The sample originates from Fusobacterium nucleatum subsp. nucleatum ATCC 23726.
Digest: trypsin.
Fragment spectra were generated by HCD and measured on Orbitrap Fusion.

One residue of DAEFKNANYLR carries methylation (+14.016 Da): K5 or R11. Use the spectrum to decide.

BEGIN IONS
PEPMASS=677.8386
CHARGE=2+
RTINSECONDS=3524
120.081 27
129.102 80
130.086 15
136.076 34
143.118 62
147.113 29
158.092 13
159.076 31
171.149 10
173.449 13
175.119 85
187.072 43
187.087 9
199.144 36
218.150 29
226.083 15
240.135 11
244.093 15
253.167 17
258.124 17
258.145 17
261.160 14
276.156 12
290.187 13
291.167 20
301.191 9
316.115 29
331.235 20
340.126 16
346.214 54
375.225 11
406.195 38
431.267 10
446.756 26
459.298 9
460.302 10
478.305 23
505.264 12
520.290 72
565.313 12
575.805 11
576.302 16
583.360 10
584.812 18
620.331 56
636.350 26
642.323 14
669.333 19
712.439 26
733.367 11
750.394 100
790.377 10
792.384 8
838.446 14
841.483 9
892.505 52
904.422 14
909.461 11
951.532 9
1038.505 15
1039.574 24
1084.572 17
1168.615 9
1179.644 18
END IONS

Position of the modification: K5. Written out: DAEFK[Methyl]NANYLR. There is a fit between y(1) at 175.119, y(5) at 636.350 and y(6) at 750.394 and K5, and none between y(1) at 175.119, y(5) at 636.350 and y(6) at 750.394 and R11.

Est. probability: 0.90
Ions assigned: 120.081 = immonium F | 136.076 = immonium Y | 158.092 = y(1)-NH3 | 159.076 = a(2) | 175.119 = y(1) | 187.072 = b(2) | 290.187 = int FK[Methyl] | 316.115 = b(3) | 446.756 = y(7)^2 | 520.290 = y(8)^2 | 565.313 = y(4) | 575.805 = y(9)-H2O^2 | 576.302 = y(9)-NH3^2 | 584.812 = y(9)^2 | 620.331 = y(10)^2 | 636.350 = y(5) | 669.333 = parent-NH3^2 | 733.367 = y(6)-NH3 | 750.394 = y(6) | 790.377 = b(7) | 892.505 = y(7) | 904.422 = b(8) | 1039.574 = y(8) | 1168.615 = y(9)